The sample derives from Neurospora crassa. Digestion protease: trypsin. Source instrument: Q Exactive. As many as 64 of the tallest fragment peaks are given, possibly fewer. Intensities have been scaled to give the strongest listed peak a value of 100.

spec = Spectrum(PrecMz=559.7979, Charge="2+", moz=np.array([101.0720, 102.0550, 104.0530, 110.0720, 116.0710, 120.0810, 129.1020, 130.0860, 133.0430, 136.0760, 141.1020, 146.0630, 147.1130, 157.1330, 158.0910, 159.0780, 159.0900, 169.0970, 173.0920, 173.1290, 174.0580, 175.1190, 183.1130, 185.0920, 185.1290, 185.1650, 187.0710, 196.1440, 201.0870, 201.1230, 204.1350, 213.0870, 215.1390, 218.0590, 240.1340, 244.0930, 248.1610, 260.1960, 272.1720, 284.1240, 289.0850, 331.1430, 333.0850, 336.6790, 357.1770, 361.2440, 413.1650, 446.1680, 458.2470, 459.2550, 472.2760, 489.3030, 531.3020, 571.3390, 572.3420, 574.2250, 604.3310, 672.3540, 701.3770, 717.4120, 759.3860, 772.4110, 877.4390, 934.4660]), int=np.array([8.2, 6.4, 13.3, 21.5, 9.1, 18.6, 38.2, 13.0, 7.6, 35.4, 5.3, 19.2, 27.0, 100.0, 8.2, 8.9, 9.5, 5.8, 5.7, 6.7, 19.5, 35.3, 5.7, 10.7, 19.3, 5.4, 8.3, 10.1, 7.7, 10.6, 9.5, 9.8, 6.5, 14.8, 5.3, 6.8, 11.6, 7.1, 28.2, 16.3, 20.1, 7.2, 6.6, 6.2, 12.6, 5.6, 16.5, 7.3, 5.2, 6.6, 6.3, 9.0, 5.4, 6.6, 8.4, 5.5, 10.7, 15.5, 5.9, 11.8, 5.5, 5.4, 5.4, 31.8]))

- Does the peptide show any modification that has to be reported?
  Yes. What should be reported: carbamidomethylation on C4.

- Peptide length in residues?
  Number of residues: 10.

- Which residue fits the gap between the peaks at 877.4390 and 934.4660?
  The observed gap, 57.0270, agrees with the residue mass of glycine (G), 57.0215.

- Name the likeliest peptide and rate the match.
  AIGC[Carbamidomethyl]LDQITK
Chance of being right: 99%

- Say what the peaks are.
  101.0720 -> immonium Q; 129.1020 -> y1-H2O; 130.0860 -> y1-NH3; 133.0430 -> immonium C(cam); 147.1130 -> y1; 157.1330 -> a2; 185.1290 -> b2; 248.1610 -> y2; 331.1430 -> IGC[Carbamidomethyl] internal; 357.1770 -> LDQ internal; 361.2440 -> y3; 446.1680 -> GC[Carbamidomethyl]LD internal; 472.2760 -> y4-NH3; 489.3030 -> y4; 604.3310 -> y5; 717.4120 -> y6; 877.4390 -> y7; 934.4660 -> y8

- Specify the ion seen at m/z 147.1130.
  Peak at m/z 147.1130, assigned y1: the last residue (K), charge 1+.